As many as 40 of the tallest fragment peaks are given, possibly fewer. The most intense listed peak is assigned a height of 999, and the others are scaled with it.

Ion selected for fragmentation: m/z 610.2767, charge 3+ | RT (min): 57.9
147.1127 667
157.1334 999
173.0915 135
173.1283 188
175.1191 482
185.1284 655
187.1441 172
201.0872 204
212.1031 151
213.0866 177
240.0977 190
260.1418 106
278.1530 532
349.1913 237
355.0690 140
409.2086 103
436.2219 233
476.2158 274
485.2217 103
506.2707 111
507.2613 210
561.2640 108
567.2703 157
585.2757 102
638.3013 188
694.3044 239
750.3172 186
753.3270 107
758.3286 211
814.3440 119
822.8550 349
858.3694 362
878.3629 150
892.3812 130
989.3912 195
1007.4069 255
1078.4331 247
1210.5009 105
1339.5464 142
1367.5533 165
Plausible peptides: {"LAEQAERYDDM[Oxidation]AAAMK": 0.80, "LAEQAERYDDMAAAM[Oxidation]K": 0.20}
Localization is not certain.
Measured neutral mass: 1827.808 Da
Identified fragments, taking the likeliest candidate:
mz,ion
157.13,a2
147.11,y1
185.13,b2
278.15,y2
858.37,y15^2
822.86,y14^2
694.30,y12^2
349.19,y3
758.33,y13^2
201.09,AE internal
638.30,y6
173.09,AE-28 internal
814.34,y14-17^2
753.33,y7
260.14,y2-18

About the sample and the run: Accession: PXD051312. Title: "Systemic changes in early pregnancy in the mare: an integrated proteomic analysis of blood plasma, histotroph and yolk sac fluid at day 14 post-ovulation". Origin (species): Equus caballus. Plasma lysed in Na2CO3 with inhibitors, sonicated, urea/thiourea denatured, reduced (DTT), alkylated (iodoacetamide), Lys-C/trypsin digested, lipids precipitated with formic acid, desalted; processed in batches of 12; LC-MS/MS on Orbitrap (Exactive Plus / Exploris 480). Proteolysis: trypsin. The method of fragmentation was HCD.